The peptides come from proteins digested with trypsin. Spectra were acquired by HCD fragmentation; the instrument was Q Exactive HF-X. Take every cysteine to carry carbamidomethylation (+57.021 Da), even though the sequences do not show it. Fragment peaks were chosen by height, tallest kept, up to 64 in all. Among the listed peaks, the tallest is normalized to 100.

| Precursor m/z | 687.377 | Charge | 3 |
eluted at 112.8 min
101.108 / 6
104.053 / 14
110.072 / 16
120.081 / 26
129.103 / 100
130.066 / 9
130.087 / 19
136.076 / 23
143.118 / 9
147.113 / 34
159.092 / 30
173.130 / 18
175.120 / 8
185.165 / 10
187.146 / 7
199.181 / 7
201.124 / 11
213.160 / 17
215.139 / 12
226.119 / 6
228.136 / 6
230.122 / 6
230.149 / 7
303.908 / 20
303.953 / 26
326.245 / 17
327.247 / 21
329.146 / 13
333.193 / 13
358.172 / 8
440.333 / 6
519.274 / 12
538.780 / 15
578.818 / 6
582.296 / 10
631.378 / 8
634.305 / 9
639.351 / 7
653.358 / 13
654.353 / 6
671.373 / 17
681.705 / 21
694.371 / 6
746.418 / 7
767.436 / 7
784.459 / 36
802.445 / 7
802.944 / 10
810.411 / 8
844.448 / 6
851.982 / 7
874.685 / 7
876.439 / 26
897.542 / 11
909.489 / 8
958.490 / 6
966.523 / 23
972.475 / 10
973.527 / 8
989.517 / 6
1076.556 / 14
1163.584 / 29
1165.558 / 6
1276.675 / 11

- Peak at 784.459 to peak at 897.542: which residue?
  The peaks are 113.083 apart, matching leucine or isoleucine (L/I) with residue mass 113.084.

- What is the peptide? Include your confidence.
  - KNDVLTLLSSINKDWWK (confidence 0.99)

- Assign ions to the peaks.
  y1 = 147.113; y2 = 333.193; y3 = 519.274; y4 = 634.305; y6 = 876.439; y7 = 989.517; y8 = 1076.556; y8++ = 538.780; y9 = 1163.584; y9++ = 582.296; y10 = 1276.675; y13++ = 802.445; y14++ = 851.982; y15++ = 909.489; y16++ = 966.523; b3 = 358.172; b6 = 671.373; b7 = 784.459; b8 = 897.542; y1-H2O = 129.103; y1-NH3 = 130.087; b2-NH3 = 226.119; b6-H2O = 653.358; b6-NH3 = 654.353; b7-NH3 = 767.436; a1 = 101.108; precursor-NH3+++ = 681.705; internal-LS-CO = 173.130; internal-VL-CO = 185.165; internal-LT-CO = 187.146; internal-LS = 201.124; internal-VL = 213.160; internal-LT = 215.139; internal-IN = 228.136; internal-NDV = 329.146; imm W = 159.092; y13++ iso1 = 802.944

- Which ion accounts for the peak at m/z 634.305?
  Peak at m/z 634.305, assigned y4: the last 4 residues (DWWK), charge 1+.